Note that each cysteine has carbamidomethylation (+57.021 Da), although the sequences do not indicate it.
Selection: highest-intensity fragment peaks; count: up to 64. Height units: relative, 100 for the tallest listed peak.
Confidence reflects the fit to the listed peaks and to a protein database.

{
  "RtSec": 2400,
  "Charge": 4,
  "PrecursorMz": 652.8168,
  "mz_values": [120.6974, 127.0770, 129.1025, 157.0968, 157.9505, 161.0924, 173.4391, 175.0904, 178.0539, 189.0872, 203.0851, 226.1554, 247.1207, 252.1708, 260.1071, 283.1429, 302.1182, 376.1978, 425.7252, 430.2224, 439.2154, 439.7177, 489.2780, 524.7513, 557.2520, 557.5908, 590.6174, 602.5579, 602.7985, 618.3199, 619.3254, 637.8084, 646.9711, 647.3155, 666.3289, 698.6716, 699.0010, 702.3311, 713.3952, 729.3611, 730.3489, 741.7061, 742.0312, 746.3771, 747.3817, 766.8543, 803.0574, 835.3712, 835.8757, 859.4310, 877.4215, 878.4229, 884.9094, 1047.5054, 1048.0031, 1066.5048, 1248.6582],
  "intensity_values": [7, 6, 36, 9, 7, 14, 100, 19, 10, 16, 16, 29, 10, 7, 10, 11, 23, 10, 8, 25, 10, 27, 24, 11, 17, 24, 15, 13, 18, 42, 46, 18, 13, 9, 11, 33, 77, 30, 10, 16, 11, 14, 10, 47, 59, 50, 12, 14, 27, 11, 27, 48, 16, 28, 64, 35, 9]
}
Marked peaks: y7 at 859.4310 | y7^2 at 430.2224 | y11^2 at 637.8084 | y12^2 at 702.3311 | y13^2 at 766.8543 | y14^2 at 835.3712 | y14^3 at 557.2520 | y15^2 at 884.9094 | y18^2 at 1047.5054 | y18^3 at 698.6716 | b2 at 203.0851 | a2 at 175.0904 | y14^3+i at 557.5908 | y18^3+i at 699.0010 | y14^2+i at 835.8757 | y18^2+i at 1048.0031
Top hit: MASPKPVEVHEETAQDQERPSSR
Match confidence: fairly high, 90%
Mods: none | Elemental formula: C107H174N34O40S | Calculated monoisotopic mass: 2607.2347 Da | Matched intensity: 36% | Backbone bonds with an ion: 8 of 22 | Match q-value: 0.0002 | Source protein: Synaptonemal complex central element protein 1 (Syce1, Q9D495) | Residues whose order the peaks leave open: M1-A2, S3-K5, P6-E8, T13-D16, Q17-R23

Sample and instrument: Derived from Mus musculus. Experimental condition: material: testis lysate; treatment: SLX/SLXL1 antibody immunoprecipitation. Digestion: trypsin. Fragment ions were generated by HCD.